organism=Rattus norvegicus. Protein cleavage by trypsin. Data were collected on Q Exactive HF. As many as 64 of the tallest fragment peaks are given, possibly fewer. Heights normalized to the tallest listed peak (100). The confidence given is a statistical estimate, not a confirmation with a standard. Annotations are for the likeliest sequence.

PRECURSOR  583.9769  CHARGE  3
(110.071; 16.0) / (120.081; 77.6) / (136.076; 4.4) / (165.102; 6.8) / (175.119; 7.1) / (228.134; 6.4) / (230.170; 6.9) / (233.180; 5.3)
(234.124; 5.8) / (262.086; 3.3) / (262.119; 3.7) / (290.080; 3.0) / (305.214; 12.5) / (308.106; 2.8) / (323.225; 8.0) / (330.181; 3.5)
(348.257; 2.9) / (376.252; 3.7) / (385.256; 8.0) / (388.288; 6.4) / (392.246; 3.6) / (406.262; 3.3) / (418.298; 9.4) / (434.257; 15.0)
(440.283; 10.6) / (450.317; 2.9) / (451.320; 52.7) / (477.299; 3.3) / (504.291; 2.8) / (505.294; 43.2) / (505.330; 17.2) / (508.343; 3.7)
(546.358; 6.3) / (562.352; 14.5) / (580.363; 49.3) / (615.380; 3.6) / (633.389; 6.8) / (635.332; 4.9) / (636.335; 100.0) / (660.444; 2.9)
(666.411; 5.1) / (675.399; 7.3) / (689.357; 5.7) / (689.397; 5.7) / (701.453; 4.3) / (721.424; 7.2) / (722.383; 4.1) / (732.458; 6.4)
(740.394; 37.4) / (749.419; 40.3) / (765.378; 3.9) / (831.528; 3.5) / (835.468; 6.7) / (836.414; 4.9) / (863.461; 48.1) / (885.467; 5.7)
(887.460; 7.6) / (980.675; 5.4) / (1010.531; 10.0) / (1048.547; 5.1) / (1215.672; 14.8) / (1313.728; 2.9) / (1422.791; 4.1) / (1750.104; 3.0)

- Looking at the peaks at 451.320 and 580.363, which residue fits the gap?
  Gap 129.043: glutamate (E), residue mass 129.043.

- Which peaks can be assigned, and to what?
  636.335 → b3
120.081 → imm F
451.320 → y1
580.363 → y2
863.461 → b5
505.294 → b2
749.419 → b4
740.394 → y3
434.257 → b1
562.352 → y2-H2O
305.214 → intact tag
1010.531 → b6
887.460 → y4
721.424 → a4
835.468 → a5
228.134 → int(LN)
234.124 → int(NF-CO)
722.383 → y3-H2O
262.119 → int(NF)
406.262 → a1
262.086 → int(C(+57.02)E-CO)
477.299 → a2
290.080 → int(C(+57.02)E)
308.106 → int(FC(+57.02))

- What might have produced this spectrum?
  (+304.21)-EAMLNFC(+57.02)EK(+304.21)
ID confidence: 0.99

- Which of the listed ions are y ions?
  y1, y2, y3 and y4.